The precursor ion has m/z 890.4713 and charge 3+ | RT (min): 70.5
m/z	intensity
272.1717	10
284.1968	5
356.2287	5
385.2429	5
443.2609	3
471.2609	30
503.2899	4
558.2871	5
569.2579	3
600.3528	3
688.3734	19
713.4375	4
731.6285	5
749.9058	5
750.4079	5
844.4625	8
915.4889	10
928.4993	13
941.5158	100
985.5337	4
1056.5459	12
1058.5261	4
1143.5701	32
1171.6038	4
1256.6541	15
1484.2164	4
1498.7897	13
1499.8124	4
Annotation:
284.20 b3
356.23 internal IK(+114.04)
443.26 internal K(+114.04)LS
471.26 y10^2
503.29 y5
558.29 internal K(+114.04)LSD
600.35 internal PFIK(+114.04)
688.37 y7
713.44 internal PFIK(+114.04)L
749.91 y14^2
750.41 y14^2 isotope
844.46 y9
928.50 y17^2
941.52 y10
985.53 y18^2
1056.55 y11
1058.53 b10
1143.57 y12
1171.60 b11
1256.65 y13
1498.79 y14
Matches:
1. LGLEEGTNPFIK(+114.04)LSDPGVGQGALSR: 0.99
PTMs: a diglycine remnant of ubiquitin on K12
Calculated mass: 2668.3820 Da
Share of listed intensity explained: 88%
Cleavages seen: 12 of 24
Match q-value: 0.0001
Source protein: Non-receptor tyrosine-protein kinase TYK2 (Tyk2, Q9R117)
Measured neutral mass: 2668.392 Da
Order not shown by the fragments: L1-L3, E4-T7, P9-F10, G17-V18, G19-Q20, G21-R25

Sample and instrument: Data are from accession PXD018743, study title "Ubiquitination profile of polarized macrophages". Derived from Mus musculus. Recorded for this sample: material: macrophages; treatment: vehicle (PBS); extract: K-ε-GG ubiquitin remnant peptide enrichment. Proteolysis: trypsin. Setup: Q Exactive, HCD.